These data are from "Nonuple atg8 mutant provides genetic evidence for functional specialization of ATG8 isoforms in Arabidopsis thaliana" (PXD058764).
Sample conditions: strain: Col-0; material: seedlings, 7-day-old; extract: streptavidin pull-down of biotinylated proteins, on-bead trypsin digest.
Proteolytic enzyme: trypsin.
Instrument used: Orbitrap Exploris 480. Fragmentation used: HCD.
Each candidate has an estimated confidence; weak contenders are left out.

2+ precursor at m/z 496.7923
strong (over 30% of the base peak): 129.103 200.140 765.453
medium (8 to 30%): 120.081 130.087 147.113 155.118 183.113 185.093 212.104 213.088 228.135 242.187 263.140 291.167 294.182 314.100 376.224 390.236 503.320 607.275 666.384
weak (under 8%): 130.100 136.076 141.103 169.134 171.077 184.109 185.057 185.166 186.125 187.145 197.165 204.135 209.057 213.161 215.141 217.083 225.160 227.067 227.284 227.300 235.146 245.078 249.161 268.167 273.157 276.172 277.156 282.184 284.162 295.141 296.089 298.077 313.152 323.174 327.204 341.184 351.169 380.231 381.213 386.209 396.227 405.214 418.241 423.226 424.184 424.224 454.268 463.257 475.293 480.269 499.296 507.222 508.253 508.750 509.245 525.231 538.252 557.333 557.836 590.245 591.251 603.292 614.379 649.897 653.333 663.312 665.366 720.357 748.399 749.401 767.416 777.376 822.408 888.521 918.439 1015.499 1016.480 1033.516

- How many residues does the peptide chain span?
  Number of residues: 9.

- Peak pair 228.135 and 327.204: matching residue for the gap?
  That is a gap of 99.069, so it matches valine (V) (residue mass 99.068).

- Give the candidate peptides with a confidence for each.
  NIVYLVSGK
Assignment confidence: 99%

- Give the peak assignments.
  129.103 [y1-H2O]; 200.140 [a2]; 765.453 [y7]; 666.384 [y6]; 291.167 [y3]; 228.135 [b2]; 147.113 [y1]; 376.224 [internal IVY]; 390.236 [y4]; 503.320 [y5]; 130.087 [y1-NH3]; 204.135 [y2]; 136.076 [imm. Y]; 327.204 [b3]; 475.293 [internal VYLV]; 273.157 [y3-H2O]; 186.125 [y2-H2O]; 463.257 [internal YLVS]